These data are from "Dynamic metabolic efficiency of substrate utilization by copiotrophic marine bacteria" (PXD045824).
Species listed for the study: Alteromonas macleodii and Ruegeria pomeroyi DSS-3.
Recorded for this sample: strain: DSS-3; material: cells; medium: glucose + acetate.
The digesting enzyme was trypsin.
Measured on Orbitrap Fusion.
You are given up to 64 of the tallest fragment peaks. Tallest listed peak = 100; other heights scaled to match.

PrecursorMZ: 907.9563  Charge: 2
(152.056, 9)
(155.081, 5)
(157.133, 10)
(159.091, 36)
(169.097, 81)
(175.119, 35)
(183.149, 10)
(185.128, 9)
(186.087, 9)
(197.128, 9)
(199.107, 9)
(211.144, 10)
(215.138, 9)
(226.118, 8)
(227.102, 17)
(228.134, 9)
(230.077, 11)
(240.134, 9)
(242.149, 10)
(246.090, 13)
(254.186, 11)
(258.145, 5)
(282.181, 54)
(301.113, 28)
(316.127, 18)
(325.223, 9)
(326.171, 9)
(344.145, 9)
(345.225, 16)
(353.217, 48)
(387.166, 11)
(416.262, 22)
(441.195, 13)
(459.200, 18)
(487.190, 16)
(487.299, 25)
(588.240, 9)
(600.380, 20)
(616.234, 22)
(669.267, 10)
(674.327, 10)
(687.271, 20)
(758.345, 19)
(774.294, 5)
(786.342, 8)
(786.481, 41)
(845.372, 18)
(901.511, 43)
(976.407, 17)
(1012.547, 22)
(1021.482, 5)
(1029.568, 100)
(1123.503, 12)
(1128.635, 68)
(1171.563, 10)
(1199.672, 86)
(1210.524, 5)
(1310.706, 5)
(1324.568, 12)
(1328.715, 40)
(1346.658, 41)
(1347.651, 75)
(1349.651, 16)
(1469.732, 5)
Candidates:
  AGGDWEAVQDSVLAAGLR: 99%
Modified residues: none
Molecular formula: C78H123N23O27
Monoisotopic mass: 1813.8959 Da
Explained intensity: 58%
Bonds covered: 13 of 17
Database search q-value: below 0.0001
Precursor neutral mass: 1813.898 Da
Interpreted peaks: LA-28 internal at 157.133 | immonium W at 159.091 | y1 at 175.119 | LA internal at 185.128 | b3 at 186.087 | VQ internal at 228.134 | GGD internal at 230.077 | AGL internal at 242.149 | b4 at 301.113 | WE internal at 316.127 | y3 at 345.225 | WEA internal at 387.166 | y4 at 416.262 | a5 at 459.200 | b5 at 487.190 | y5 at 487.299 | a6 at 588.240 | y6 at 600.380 | b6 at 616.234 | b7-18 at 669.267 | b7 at 687.271 | a8 at 758.345 | b8 at 786.342 | y8 at 786.481 | y9 at 901.511 | y10-17 at 1012.547 | y10 at 1029.568 | y11 at 1128.635 | y12 at 1199.672 | y13-18 at 1310.706 | y13 at 1328.715